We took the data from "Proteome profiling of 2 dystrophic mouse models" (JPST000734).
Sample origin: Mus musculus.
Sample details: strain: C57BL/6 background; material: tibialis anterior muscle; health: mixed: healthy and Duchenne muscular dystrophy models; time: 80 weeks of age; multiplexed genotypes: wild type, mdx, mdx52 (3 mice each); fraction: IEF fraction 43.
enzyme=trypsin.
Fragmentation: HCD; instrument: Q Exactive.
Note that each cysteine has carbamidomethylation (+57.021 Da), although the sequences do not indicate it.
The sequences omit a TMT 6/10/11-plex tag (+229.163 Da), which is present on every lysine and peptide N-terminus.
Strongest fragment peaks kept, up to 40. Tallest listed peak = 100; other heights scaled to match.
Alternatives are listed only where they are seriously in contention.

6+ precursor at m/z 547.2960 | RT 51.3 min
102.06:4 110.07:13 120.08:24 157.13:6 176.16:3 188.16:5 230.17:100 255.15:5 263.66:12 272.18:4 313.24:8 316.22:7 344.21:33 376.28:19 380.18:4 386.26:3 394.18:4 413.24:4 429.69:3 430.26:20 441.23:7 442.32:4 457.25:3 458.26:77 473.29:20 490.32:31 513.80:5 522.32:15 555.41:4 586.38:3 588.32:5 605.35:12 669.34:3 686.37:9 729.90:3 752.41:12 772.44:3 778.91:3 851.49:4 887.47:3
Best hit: NNIDKLEGDHQLIQEALVFDNK + a calcium ion in place of two protons (+37.947 Da) (site open) (0.40)
Precursor neutral mass: 3277.732 Da
Assigned peaks: 102.06 -> imm. E, 110.07 -> imm. H, 120.08 -> imm. F, 230.17 -> intact tag, 316.22 -> a1, 344.21 -> b1, 376.28 -> y1, 430.26 -> a2, 441.23 -> b2-NH3, 458.26 -> b2, 473.29 -> y2-NH3, 490.32 -> y2, 513.80 -> b5-NH3^2, 522.32 -> b5^2, 586.38 -> internal-IDK, 588.32 -> y3-NH3, 605.35 -> y3, 669.34 -> b4-NH3, 686.37 -> b4, 752.41 -> y4, 778.91 -> y11^2, 851.49 -> y5